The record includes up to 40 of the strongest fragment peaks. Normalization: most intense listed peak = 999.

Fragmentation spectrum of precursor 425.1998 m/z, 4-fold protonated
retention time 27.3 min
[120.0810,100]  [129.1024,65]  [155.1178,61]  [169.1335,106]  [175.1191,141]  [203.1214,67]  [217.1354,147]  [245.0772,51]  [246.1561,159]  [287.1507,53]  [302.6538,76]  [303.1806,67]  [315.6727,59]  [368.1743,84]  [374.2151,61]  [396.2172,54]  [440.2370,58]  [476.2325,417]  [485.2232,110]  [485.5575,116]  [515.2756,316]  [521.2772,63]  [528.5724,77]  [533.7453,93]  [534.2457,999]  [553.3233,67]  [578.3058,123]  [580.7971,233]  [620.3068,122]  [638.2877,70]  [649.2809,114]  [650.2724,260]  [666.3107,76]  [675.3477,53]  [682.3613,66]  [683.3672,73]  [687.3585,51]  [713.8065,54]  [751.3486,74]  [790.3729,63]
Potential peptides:
* PFRC(+57.02)ADC(+57.02)GRGFAQR - 99%
PTMs: carbamidomethylation on C4 and carbamidomethylation on C7
Chemical formula: C70H108N26O20S2
Matched intensity: 50%
Bonds covered: 10 of 13
Organism: Homo sapiens
Observed mass: 1696.770 Da
Fragment annotation:
- F immonium, 120.0810
- y1, 175.1191
- a2, 217.1354
- y2, 303.1806
- y3, 374.2151
- y7^2, 396.2172
- y8^2, 476.2325
- y12^3, 485.2232
- y12^3 13C, 485.5575
- y9^2, 533.7453
- y13^3, 534.2457
- y5, 578.3058
- y11^2, 649.2809

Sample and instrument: Taxon: Homo sapiens. Recorded for this sample: strain: U2OS; treatment: hydroxyurea; time: 24 h; extract: His10-SUMO-2 conjugate purification (denaturing). The digestion used trypsin. The method of fragmentation was HCD.